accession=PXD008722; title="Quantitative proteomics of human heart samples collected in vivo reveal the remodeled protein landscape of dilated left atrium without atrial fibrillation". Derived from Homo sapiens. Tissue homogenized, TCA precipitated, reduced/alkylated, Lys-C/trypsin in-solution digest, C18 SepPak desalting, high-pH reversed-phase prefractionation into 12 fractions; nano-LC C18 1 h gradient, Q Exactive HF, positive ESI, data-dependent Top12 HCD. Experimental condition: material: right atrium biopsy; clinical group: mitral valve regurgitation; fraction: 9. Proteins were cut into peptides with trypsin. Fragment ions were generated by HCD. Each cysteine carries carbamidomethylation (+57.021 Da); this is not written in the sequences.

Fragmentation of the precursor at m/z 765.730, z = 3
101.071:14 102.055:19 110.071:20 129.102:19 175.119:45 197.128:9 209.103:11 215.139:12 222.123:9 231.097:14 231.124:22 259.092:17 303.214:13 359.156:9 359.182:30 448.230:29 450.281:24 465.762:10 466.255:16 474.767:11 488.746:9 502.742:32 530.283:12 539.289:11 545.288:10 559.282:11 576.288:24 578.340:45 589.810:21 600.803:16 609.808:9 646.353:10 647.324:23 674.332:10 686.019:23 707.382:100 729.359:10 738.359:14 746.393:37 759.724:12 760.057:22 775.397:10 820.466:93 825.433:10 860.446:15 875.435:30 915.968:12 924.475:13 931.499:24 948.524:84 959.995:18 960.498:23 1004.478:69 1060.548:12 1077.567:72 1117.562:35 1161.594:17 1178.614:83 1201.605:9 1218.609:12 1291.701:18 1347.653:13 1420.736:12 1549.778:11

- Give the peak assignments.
  175.119 y1 +R, 303.214 y2 +K, 450.281 y3 +F, 578.340 y4 +Q, 707.382 y5 +E, 820.466 y6 +L, 948.524 y7 +Q, 474.767 y7 2+, 1077.567 y8 +E, 539.289 y8 2+, 1178.614 y9 +T, 589.810 y9 2+, 1291.701 y10 +L, 646.353 y10 2+, 1420.736 y11 +E, 1549.778 y12 +E, 775.397 y12 2+, 860.446 y14 2+ +AV, 924.475 y15 2+ +Q, 959.995 y16 2+ +A, 686.019 y17 3+ +H, 448.230 b4, 576.288 b5 +Q, 647.324 b6 +A, 746.393 b7 +V, 875.435 b8 +E, 1004.478 b9 +E, 502.742 b9 2+, 1117.562 b10 +L, 559.282 b10 2+, 1218.609 b11 +T, 609.808 b11 2+, 1347.653 b12 +E, 674.332 b12 2+, 738.359 b13 2+ +Q, 931.499 y7-NH3, 465.762 y7-H2O 2+, 466.255 y7-NH3 2+, 1060.548 y8-NH3, 530.283 y8-H2O 2+, 1161.594 y9-NH3, 915.968 y15-NH3 2+, 222.123 b2-H2O, 359.182 b3-H2O, 600.803 b11-H2O 2+, 759.724 p-H2O 3+, 760.057 p-NH3 3+, 197.128 int LT-H2O, 209.103 int HA, 215.139 int LT, 231.097 int TE, 259.092 int EE, 359.156 int TEQ, 101.071 Q immonium, 102.055 E immonium, 110.071 H immonium, 960.498 y16 2+ isotope

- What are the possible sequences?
  [-17.0265]-QKHAQAVEELTEQLEQFKR [0.99]